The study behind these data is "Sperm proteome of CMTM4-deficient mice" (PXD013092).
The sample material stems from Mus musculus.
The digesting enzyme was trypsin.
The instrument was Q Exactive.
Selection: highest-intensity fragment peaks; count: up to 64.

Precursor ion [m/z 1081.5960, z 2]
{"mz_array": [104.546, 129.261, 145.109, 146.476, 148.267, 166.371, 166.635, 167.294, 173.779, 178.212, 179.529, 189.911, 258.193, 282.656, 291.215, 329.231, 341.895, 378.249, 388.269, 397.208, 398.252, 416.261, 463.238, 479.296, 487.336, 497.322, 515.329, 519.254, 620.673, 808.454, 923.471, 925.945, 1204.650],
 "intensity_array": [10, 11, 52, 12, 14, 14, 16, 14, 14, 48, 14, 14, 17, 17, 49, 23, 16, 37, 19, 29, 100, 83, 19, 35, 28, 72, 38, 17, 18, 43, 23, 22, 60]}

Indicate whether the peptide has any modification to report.
Yes, this peptide carries an iTRAQ 4-plex tag on the N-terminus and an iTRAQ 4-plex tag on K18.

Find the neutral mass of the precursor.
First m/z − 1.00728, then × 2: 2161.177 Da.

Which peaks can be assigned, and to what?
145.109 (cleaved tag), 258.193 (b1), 291.215 (y1), 329.231 (b2), 378.249 (y2), 388.269 (a3), 397.208 (int DPAL), 398.252 (b3-H2O), 416.261 (b3), 479.296 (y3), 487.336 (a4), 497.322 (b4-H2O), 515.329 (b4), 808.454 (y6), 923.471 (y7), 1204.650 (y10)

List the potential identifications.
[+144.1021]-LASVLNTDPALDSELTSK[+144.1021], probability 0.99

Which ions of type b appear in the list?
b1, b2, b3 and b4.

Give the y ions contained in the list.
y1, y2, y3, y6, y7 and y10.